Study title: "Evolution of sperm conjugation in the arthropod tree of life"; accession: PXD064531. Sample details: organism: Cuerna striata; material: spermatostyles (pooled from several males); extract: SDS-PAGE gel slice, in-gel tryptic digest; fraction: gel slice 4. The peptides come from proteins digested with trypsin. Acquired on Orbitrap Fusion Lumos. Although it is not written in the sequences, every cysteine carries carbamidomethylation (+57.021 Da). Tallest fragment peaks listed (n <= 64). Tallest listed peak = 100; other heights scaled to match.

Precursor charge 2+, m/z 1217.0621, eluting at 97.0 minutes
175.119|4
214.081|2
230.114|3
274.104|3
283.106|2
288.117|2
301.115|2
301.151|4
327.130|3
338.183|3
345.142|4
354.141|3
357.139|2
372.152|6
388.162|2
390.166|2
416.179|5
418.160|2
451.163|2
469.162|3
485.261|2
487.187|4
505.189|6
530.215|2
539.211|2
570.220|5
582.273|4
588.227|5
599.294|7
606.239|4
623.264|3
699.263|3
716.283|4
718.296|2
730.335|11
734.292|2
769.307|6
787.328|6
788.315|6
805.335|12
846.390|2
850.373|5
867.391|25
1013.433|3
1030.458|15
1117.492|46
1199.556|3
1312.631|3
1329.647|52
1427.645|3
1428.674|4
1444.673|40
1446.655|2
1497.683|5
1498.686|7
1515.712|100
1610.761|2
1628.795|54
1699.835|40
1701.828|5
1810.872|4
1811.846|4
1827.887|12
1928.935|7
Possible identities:
1) SGSSADTQAIADIVSYHMNFYR (prob. 99%)
Mods: none | Monoisotopic mass: 2432.1067 Da | Mass error: +1.2 ppm | Share of listed intensity explained: 90% | Bond coverage: 15 of 21 | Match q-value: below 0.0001 | Protein match: Proteasome subunit beta (g.29147, A0A1B6EJL9) | Measured neutral mass: 2432.110 Da
Peak annotations:
175.119|4 "y1"
214.081|2 "b3-H2O"
230.114|3 "internal TQ"
274.104|3 "internal SAD"
283.106|2 "n/a"
288.117|2 "internal ADT"
301.115|2 "b4-H2O"
301.151|4 "internal TQA"
327.130|3 "internal DTQ-H2O"
338.183|3 "y2"
345.142|4 "internal DTQ"
354.141|3 "n/a"
357.139|2 "n/a"
372.152|6 "b5-H2O"
388.162|2 "internal SYH"
390.166|2 "b5"
416.179|5 "internal ADTQ"
418.160|2 "n/a"
451.163|2 "n/a"
469.162|3 "n/a"
485.261|2 "n/a"
487.187|4 "n/a"
505.189|6 "b6"
530.215|2 "internal HMNF"
539.211|2 "n/a"
570.220|5 "n/a"
582.273|4 "y4-NH3"
588.227|5 "b7-H2O"
599.294|7 "y4"
606.239|4 "b7"
623.264|3 "n/a"
699.263|3 "n/a"
716.283|4 "b8-H2O"
718.296|2 "n/a"
730.335|11 "y5"
734.292|2 "b8"
769.307|6 "n/a"
787.328|6 "b9-H2O"
788.315|6 "b9-NH3"
805.335|12 "b9"
846.390|2 "n/a"
850.373|5 "y6-NH3"
867.391|25 "y6"
1013.433|3 "y7-NH3"
1030.458|15 "y7"
1117.492|46 "y8"
1199.556|3 "b13-H2O"
1312.631|3 "y10-NH3"
1329.647|52 "y10"
1427.645|3 "y11-NH3"
1428.674|4 "n/a"
1444.673|40 "y11"
1446.655|2 "n/a"
1497.683|5 "y12-H2O"
1498.686|7 "y12-NH3"
1515.712|100 "y12"
1610.761|2 "n/a"
1628.795|54 "y13"
1699.835|40 "y14"
1701.828|5 "n/a"
1810.872|4 "y15-NH3"
1811.846|4 "n/a"
1827.887|12 "y15"
1928.935|7 "y16"